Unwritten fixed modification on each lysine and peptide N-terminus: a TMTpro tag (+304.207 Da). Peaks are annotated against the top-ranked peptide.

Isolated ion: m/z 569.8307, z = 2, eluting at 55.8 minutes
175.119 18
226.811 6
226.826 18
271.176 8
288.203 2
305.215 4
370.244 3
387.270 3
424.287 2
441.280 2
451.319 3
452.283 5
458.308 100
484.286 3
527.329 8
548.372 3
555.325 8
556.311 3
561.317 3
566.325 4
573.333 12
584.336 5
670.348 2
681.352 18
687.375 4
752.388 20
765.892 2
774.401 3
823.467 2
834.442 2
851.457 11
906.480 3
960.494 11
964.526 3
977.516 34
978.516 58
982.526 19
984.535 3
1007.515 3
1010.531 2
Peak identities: 175.119 y(1), 288.203 y(2), 387.270 y(3), 458.308 y(4), 573.333 y(5), 687.375 y(6), 452.283 b(1), 566.325 b(2), 681.352 b(3), 752.388 b(4), 851.457 b(5), 271.176 y(2)-NH3, 370.244 y(3)-NH3, 441.280 y(4)-NH3, 555.325 y(5)-H2O, 556.311 y(5)-NH3, 670.348 y(6)-NH3, 424.287 a(1), 823.467 a(5), 561.317 precursor-NH3^2, 305.215 whole tag
Best candidate: FNDAVIR (0.99)
Modified residues: only the fixed ones; Elemental formula: C45[13C]7H84N12[15N]2O14; Calculated monoisotopic mass: 1137.6467 Da; Precursor error: +0.1 ppm; Explained intensity: 56%; Backbone bonds with an ion: 6 of 6; Observed mass: 1137.647 Da; Residues whose order the peaks leave open: none

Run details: Proteolysis was carried out with trypsin. MS instrument: Orbitrap Fusion Lumos.